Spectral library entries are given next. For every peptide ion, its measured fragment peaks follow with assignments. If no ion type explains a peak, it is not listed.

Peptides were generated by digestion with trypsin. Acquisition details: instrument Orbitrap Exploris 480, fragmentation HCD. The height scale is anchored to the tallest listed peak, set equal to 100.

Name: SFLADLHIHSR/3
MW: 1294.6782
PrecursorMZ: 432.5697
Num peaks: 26
110.07 11 immonium H
120.08 29 immonium F
157.13 6 internal LA-CO
175.12 5 y1
185.13 5 internal LA
187.07 2 internal AD
207.11 100 a2
235.11 17 b2
251.15 7 internal LH
262.15 8 y2
300.16 14 internal LAD
325.18 23 y5++
366.18 4 internal DLH
381.72 15 y6++
399.21 30 y3
437.22 4 internal ADLH
439.24 14 y7++
465.75 3 y8-H2O++
474.76 47 y8++
512.30 37 y4
522.30 8 y9-H2O++
531.30 46 y9++
649.35 27 y5
762.44 8 y6
877.47 11 y7
948.50 5 y8
Reliability: very high, 99%

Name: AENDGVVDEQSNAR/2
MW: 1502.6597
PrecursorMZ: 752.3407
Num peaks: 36
173.09 11 a2
175.12 4 y1
201.09 17 b2
230.08 9 internal ND
246.16 3 y2
272.13 2 internal DGV
287.10 10 internal NDG
315.13 5 b3
360.20 2 y3
386.17 8 internal NDGV
412.15 2 b4-H2O
413.13 1 b4-NH3
430.16 6 b4
447.23 9 y4
487.18 4 b5
558.26 9 a6
568.24 2 b6-H2O
569.22 9 b6-NH3
575.29 12 y5
586.25 6 b6
668.29 3 b7-NH3
686.32 3 y6-H2O
687.32 1 y6-NH3
704.34 20 y6
743.34 1 parent-H2O++
801.35 2 y7-H2O
802.33 3 y7-NH3
819.36 59 y7
900.42 3 y8-H2O
901.41 3 y8-NH3
918.43 100 y8
1017.50 13 y9
1074.52 28 y10
1171.54 1 y11-H2O
1189.55 12 y11
1303.59 9 y12
Reliability: very high, 99%

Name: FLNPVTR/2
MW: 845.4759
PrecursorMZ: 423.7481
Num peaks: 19
120.08 79 immonium F
158.09 3 y1-NH3
175.12 11 y1
201.13 2 internal VT
228.14 3 y4-NH3++
233.17 65 a2
236.65 8 y4++
259.14 3 y2-NH3
261.16 22 b2
276.17 2 y2
293.67 3 y5++
311.17 3 internal NPV
325.19 2 internal LNP
455.27 5 y4-NH3
472.29 89 y4
568.32 3 y5-H2O
569.31 7 y5-NH3
586.33 100 y5
699.42 15 y6
Reliability: high, 90%

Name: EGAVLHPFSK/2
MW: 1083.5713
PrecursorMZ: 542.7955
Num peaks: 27
102.06 6 a1
110.07 32 immonium H
129.10 39 y1-H2O
130.09 12 y1-NH3
147.11 16 y1
169.06 9 b2-H2O
185.17 32 internal VL-CO
187.07 11 b2
213.16 11 internal VL
216.14 7 y2-H2O
234.15 17 y2
235.12 6 internal HP
251.15 6 internal LH
258.11 16 b3
339.17 14 b4-H2O
357.18 6 b4
381.22 11 y3
414.24 9 y7++
460.26 7 y4-H2O
478.27 100 y4
533.79 29 parent-H2O++
589.31 9 b6-H2O
597.32 23 y5-H2O
615.33 27 y5
728.42 36 y6
827.48 15 y7
833.45 6 b8-H2O
Reliability: very high, 99%

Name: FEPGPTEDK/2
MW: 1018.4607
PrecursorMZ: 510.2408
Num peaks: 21
102.06 6 immonium E
120.08 57 immonium F
127.09 2 internal PG-CO
129.10 17 y1-H2O
130.09 4 y1-NH3
147.11 8 y1
155.08 8 internal PG
249.12 64 a2
262.14 7 y2
277.12 24 b2
323.66 2 y6++
372.18 68 y7++
482.23 9 internal PGPTE
492.23 3 y4
571.27 3 y5-H2O
589.29 20 y5
597.26 12 internal PGPTED
646.31 28 y6
725.35 6 y7-H2O
743.36 100 y7
854.39 4 y8-H2O
Reliability: very high, 99%

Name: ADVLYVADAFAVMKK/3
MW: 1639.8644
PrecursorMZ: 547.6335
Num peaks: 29
104.05 11 immonium M
120.08 21 immonium F
129.10 17 y1-H2O
136.08 55 immonium Y
147.11 13 y1
159.08 25 a2
185.17 23 internal VL-CO
187.07 32 b2
213.16 13 internal VL
215.10 10 internal DV
235.15 66 internal YV-CO
249.16 37 internal LY-CO
263.14 23 internal YV
277.16 39 internal LY
286.14 42 b3
376.23 20 internal VLY
399.22 9 b4
406.25 9 y3
490.76 10 y9++
540.30 23 y10++
576.36 17 y5
621.84 30 y11++
678.37 21 y12++
723.42 19 y6
794.47 27 y7
909.49 31 y8
980.53 100 y9
1079.59 45 y10
1242.65 17 y11
Reliability: very high, 99%